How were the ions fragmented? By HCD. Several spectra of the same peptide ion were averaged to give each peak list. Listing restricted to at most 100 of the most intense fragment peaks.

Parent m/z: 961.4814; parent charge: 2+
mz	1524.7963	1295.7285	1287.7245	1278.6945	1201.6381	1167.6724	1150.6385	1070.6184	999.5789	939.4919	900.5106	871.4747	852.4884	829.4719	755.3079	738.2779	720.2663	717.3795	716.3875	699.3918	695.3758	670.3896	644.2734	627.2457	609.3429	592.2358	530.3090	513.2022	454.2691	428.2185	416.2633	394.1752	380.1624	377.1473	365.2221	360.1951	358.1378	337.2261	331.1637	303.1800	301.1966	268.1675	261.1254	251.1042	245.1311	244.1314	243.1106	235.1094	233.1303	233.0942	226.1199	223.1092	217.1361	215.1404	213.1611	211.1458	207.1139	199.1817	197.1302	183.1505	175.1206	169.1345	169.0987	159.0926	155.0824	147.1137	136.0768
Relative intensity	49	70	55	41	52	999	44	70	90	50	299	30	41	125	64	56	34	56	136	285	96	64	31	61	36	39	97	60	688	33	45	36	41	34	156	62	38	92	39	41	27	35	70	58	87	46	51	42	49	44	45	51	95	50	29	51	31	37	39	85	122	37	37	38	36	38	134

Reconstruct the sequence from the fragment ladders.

Precursor: m/z 961.4814; charge: 2+; neutral mass: 1920.948 Da.

From the C-terminus, the y series, with water plus one proton (19.018) as its origin:
y1 175.1206: +156.1028 = R
y2 303.1800: +128.0594 = Q
y3 416.2633: +113.0833 = L/I
y4 530.3090: +114.0457 = N
y5 716.3875: +186.0785 = W
y6 829.4719: +113.0844 = L/I
y7 900.5106: +71.0387 = A
y8 999.5789: +99.0683 = V
y9 1070.6184: +71.0395 = A
y10 1167.6724: +97.0540 = P
y11 1295.7285: +128.0561 = Q
y13 1524.7963: +229.0678 = perhaps D + N (order unknown)
Step from the final y ion to the whole peptide (MH+): 397.16 = a gap, left open

b-ion ladder, read starting at the N-terminus, from a single proton (1.007):
b2 251.1042: +250.0969 = perhaps C + F, or S + Y (order unknown)
b4 513.2022: +262.0980 = perhaps D + F, or M + M (order unknown)
b5 627.2457: +114.0435 = N
b6 755.3079: +128.0622 = Q

Across the two ladders, b 251.1042 to the complement of y 1524.7963: 147.06 = F
Across the two ladders, b 513.2022 to the complement of y 1524.7963: 115.04 = D

Sequence with mass gaps: [250.0969]FDNQPAVALWNLQR. Each L may be isoleucine.

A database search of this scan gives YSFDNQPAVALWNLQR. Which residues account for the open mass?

- YS: calculated 250.095, observed 250.0969
The peptide's calculated mass is 1920.948 Da.

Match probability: 99%
Assignments: 136.08 (immonium Y) | 159.09 (immonium W) | 169.10 (int(PA)) | 175.12 (y1) | 207.11 (int(SF-CO)) | 223.11 (a2) | 226.12 (int(QP)) | 233.09 (b2-H2O) | 235.11 (int(SF)) | 243.11 (int(NQ)) | 251.10 (b2) | 268.17 (int(PAV)) | 303.18 (y2) | 358.14 (int(DNQ)) | 377.15 (int(FDN)) | 380.16 (b3-H2O) | 416.26 (y3) | 513.20 (b4) | 530.31 (y4) | 627.25 (b5) | 716.39 (y5) | 717.38 (y5 iso1) | 738.28 (b6-NH3) | 755.31 (b6) | 829.47 (y6) | 900.51 (y7) | 999.58 (y8) | 1070.62 (y9) | 1150.64 (y10-NH3) | 1167.67 (y10) | 1278.69 (y11-NH3) | 1295.73 (y11) | 1524.80 (y13)